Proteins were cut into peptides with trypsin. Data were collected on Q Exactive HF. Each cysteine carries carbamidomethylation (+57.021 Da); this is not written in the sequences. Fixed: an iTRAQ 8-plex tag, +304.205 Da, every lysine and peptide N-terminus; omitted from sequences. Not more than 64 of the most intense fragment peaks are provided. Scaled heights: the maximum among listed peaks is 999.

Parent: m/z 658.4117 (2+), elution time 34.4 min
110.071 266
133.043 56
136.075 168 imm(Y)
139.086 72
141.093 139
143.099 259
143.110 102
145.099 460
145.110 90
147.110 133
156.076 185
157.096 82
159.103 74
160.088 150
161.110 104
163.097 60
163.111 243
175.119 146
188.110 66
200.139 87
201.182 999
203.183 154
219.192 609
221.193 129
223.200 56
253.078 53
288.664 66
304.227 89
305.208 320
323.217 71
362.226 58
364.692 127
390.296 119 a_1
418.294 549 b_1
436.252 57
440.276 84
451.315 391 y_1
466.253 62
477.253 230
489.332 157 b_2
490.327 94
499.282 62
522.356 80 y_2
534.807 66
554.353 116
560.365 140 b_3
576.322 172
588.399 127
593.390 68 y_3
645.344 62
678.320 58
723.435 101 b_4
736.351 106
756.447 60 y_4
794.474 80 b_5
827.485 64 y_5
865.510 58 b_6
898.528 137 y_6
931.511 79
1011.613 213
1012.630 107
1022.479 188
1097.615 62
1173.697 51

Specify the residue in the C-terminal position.
K, lysine.

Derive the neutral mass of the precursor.
1314.809 Da, calculated as (m/z − 1.00728) × 2.

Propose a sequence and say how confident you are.
LAAYAAK
Estimated confidence: 0.99